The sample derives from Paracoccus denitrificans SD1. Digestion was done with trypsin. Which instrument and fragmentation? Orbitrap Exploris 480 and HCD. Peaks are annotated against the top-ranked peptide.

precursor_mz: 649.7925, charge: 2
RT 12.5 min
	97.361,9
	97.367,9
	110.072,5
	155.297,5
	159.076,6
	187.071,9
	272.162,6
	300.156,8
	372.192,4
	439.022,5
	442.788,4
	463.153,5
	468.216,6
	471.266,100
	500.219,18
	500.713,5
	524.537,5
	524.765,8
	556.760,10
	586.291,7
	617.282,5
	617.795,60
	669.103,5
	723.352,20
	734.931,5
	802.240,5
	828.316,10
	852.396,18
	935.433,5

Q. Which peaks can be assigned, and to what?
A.
471.266: y4
617.795: p-CH4SO++
723.352: y6
500.219: y8++
852.396: y7
556.760: y9++
828.316: b7
187.071: b2
300.156: b3
586.291: y5
159.076: a2
468.216: y8-CH4SO++
272.162: a3
935.433: y8-CH4SO
110.072: imm H

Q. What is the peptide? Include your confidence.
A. GEIM(ox)EHDPQAR, probability 0.99

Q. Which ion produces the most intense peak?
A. m/z 471.266 is identified as y4, representing the last 4 residues (PQAR), charge 1+.

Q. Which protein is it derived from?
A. Small ribosomal subunit protein uS3 (rpsC, A1B033), residues 205 to 215.